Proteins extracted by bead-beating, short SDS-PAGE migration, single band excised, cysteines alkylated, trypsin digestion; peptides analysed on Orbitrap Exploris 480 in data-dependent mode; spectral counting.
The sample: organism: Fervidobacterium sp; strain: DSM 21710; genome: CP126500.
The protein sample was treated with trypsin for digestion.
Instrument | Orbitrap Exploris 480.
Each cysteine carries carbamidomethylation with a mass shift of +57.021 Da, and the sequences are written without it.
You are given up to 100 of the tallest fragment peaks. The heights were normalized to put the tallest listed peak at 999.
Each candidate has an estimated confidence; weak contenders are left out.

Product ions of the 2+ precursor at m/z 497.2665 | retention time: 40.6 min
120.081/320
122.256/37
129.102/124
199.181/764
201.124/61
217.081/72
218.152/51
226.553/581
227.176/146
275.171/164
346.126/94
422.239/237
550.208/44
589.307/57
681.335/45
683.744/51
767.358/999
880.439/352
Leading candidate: ILSEEFGAK (0.99)
Monoisotopic mass: 992.5179 Da
Mass error: +0.6 ppm
Share of listed intensity explained: 81%
Backbone bonds with an ion: 5 of 8
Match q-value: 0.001
Residues the ladder does not order: S3-E5, A8-K9
Assigned peaks: imm. F 120.081, y(1)-H2O 129.102, a(2) 199.181, y(2)-NH3 201.124, int. SE 217.081, y(2) 218.152, b(2) 227.176, y(3) 275.171, int. SEE 346.126, y(4) 422.239, y(7) 767.358, y(8) 880.439